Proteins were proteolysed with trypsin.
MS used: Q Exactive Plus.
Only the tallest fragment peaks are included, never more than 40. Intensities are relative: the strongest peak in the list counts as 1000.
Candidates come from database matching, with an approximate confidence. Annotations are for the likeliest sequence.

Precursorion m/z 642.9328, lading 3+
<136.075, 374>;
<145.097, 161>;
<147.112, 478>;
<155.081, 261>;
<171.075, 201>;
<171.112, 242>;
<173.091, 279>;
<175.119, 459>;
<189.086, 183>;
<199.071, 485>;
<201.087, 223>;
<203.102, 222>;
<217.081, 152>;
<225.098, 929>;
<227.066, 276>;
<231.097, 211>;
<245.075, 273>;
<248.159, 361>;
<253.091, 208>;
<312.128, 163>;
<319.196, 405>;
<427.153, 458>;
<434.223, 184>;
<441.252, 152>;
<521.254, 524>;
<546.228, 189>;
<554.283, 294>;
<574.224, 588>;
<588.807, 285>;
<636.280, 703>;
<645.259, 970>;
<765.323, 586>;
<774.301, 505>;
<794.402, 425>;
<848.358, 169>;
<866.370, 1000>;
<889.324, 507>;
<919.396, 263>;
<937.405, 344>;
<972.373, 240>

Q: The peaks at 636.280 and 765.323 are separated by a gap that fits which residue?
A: The gap amounts to 129.043; the matching residue is glutamate (E) at residue mass 129.043.

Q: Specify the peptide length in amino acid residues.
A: Number of residues: 18.

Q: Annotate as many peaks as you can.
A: 145.097 (int. TA-28), 147.112 (y1), 155.081 (int. TA-18), 173.091 (int. TA), 189.086 (int. DT-28), 199.071 (int. DT-18), 201.087 (int. AE), 203.102 (int. TE-28), 217.081 (int. DT), 225.098 (b2), 227.066 (int. ED-18), 231.097 (int. TE), 245.075 (int. ED), 248.159 (y2), 312.128 (b3), 319.196 (y3), 427.153 (b4), 434.223 (y4), 521.254 (y5), 546.228 (a5), 574.224 (b5), 636.280 (y6), 645.259 (b6), 765.323 (y7), 774.301 (b7), 848.358 (y8-18), 866.370 (y8), 889.324 (b8), 919.396 (y9-18), 937.405 (y9), 972.373 (b9-18)

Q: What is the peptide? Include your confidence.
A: SHSDFAEDTATEDSDATK
Probability correct: 99%